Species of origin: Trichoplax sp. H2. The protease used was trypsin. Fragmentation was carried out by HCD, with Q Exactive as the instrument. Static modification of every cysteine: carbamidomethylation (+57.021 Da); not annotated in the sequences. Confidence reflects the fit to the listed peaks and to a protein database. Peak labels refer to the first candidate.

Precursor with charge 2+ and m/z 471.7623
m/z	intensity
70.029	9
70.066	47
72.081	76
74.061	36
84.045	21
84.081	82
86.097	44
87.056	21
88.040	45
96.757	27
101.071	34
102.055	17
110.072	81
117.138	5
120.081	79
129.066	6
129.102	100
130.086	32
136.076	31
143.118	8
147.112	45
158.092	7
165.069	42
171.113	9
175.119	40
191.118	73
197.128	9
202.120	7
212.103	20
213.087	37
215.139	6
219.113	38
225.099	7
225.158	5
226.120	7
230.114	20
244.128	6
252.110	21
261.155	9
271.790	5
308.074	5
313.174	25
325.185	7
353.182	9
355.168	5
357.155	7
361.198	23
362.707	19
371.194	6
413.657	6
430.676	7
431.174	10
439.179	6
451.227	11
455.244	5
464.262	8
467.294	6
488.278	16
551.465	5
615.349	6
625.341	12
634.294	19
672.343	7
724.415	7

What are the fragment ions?
72.08 is immonium V | 84.08 is immonium K-17 | 86.10 is immonium L/I | 87.06 is immonium N | 110.07 is immonium H | 120.08 is immonium F | 129.10 is y1-18 | 130.09 is y1-17 | 147.11 is y1 | 191.12 is a2 | 219.11 is b2 | 244.13 is y2-17 | 261.16 is y2 | 313.17 is y5^2 | 362.71 is y6^2 | 455.24 is b4 | 464.26 is internal VHNL | 488.28 is y4 | 625.34 is y5 | 724.42 is y6

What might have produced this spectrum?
{"AFVHNLNK": "98%"}

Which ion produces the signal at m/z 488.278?
Identity of m/z 488.278: y4 - the last 4 residues (NLNK), charge 1+.

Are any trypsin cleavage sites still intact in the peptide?
None.

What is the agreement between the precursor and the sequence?
The calculated value is m/z 471.7614, and the resulting error is +1.9 ppm.